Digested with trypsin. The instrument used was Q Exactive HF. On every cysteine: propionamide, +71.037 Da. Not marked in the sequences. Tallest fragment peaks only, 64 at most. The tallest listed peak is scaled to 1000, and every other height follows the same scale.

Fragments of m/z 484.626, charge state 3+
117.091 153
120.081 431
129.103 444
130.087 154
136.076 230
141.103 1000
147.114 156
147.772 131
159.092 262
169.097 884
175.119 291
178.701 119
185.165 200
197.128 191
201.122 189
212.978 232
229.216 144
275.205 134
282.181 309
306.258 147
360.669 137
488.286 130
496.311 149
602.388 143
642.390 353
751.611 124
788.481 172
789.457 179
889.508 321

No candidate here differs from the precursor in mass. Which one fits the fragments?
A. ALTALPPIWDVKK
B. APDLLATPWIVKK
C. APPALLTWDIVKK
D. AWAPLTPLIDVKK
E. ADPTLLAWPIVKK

C
In terms of matched b and y ions, the counts are 3 for A, 4 for B, 7 for C, 3 for D and 2 for E.

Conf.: 99%
Identified fragments: 129.103 (y1-H2O), 130.087 (y1-NH3), 141.103 (a2), 147.114 (y1), 159.092 (W immonium), 169.097 (b2), 275.205 (y2), 282.181 (internal-PAL), 496.311 (internal-PALLT), 602.388 (y5), 642.390 (y11++), 788.481 (y6), 889.508 (y7)